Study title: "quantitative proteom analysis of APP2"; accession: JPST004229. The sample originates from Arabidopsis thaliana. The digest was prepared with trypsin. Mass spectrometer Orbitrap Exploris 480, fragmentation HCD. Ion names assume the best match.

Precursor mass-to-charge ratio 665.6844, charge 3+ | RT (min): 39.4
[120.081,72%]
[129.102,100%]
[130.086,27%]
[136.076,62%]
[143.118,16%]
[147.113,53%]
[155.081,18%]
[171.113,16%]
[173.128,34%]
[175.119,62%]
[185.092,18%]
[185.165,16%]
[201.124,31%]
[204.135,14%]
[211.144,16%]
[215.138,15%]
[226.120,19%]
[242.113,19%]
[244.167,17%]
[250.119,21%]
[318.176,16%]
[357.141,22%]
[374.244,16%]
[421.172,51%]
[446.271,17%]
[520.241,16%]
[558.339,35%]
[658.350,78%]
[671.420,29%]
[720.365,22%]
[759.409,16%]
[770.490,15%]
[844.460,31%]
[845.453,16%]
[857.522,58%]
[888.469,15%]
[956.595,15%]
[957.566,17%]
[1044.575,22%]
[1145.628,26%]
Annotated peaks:
y1 +K 147.113
y2 +G 204.135
y3 +N 318.176
y4 +K 446.271
y6 +PD 658.350
y8 +SV 844.460
y10 +SL 1044.575
y11 +T 1145.628
y15++ 759.409
b2 +IS 201.124
y1-H2O 129.102
y1-NH3 130.086
a2 173.128
imm(Y) 136.076
First choice: ISNYGTTITSLSVPDKNGK
Match confidence: very high
Formula: C86H143N23O31
Theoretical neutral mass: 1994.0320 Da
Error: -0.3 ppm
Share of listed intensity explained: 45%
Order not fixed by the main ion series: I1-S2, N3-Y4, G5-I8, S10-L11, S12-V13, P14-D15